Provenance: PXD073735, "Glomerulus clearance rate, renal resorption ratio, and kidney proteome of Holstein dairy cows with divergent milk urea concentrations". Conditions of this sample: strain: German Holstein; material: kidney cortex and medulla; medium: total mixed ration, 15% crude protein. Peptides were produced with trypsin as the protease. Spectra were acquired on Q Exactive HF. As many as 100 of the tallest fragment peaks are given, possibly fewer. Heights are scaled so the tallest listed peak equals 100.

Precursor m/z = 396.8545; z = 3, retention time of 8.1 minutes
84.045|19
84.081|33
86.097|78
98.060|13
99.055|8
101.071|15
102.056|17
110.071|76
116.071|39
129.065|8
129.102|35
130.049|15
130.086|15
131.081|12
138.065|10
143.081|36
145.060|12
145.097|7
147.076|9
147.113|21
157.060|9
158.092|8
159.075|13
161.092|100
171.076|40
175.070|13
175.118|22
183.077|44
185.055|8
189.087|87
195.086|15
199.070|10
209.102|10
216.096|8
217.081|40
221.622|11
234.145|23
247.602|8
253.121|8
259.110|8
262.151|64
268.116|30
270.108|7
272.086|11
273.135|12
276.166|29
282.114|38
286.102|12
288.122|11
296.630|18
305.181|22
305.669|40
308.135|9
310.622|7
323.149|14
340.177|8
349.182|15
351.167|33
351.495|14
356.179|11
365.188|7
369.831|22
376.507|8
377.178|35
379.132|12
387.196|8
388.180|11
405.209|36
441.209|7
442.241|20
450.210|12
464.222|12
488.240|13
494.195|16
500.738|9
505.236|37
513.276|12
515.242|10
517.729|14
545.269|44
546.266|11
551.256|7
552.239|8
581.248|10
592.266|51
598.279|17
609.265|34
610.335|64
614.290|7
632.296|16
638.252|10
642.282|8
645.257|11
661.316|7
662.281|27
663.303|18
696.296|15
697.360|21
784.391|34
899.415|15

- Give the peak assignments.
  147.113 y1; 234.145 y2; 305.181 y3; 442.241 y4; 221.622 y4^2; 513.276 y5; 610.335 y6; 305.669 y6^2; 697.360 y7; 349.182 y7^2; 784.391 y8; 899.415 y9; 450.210 y9^2; 500.738 y10^2; 189.087 b2; 129.102 y1-H2O; 130.086 y1-NH3; 340.177 y7-H2O^2; 441.209 y9-H2O^2; 171.076 b2-H2O; 161.092 a2; 464.222 PAHAS internal; 84.081 imm. K-NH3; 110.071 imm. H

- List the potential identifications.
  1. TSTDSSPAHASK 0.99